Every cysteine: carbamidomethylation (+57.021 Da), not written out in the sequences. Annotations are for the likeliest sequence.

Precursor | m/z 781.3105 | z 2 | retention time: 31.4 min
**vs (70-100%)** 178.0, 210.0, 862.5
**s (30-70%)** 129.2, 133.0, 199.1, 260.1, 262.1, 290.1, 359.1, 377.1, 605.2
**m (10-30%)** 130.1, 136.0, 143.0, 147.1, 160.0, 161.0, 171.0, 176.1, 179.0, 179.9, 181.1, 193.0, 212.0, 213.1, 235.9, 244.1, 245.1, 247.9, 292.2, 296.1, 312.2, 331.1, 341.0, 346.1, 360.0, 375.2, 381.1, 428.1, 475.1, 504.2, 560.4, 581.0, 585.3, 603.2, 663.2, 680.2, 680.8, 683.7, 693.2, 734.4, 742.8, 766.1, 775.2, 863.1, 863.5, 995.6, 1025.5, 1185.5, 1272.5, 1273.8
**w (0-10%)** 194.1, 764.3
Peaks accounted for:
147.1	y1 +K
260.1	y2 +I
375.2	y3 +D
504.2	y4 +E
605.2	y5 +T
734.4	y6 +E
862.5	y8 +GA
1025.5	y9 +Y
1185.5	y10 +C
1272.5	y11 +S
290.1	b2 +CE
377.1	b3 +S
129.2	y1-18
359.1	b3-18
133.0	a1
262.1	a2
136.0	Y immonium
Suggested sequence: CESCYGAETEDIK - confident, 99%
PTMs: only the fixed ones
Theoretical neutral mass: 1560.6072 Da
Mass error: -0.5 ppm
Intensity explained: 40%
Bonds covered: 10 of 12
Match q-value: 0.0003
Residues whose order the peaks leave open: C1-E2, G6-A7

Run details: The protein sample was treated with trypsin for digestion. The fragments were produced by HCD. The fragment scans are low resolution (about ±0.5 m/z).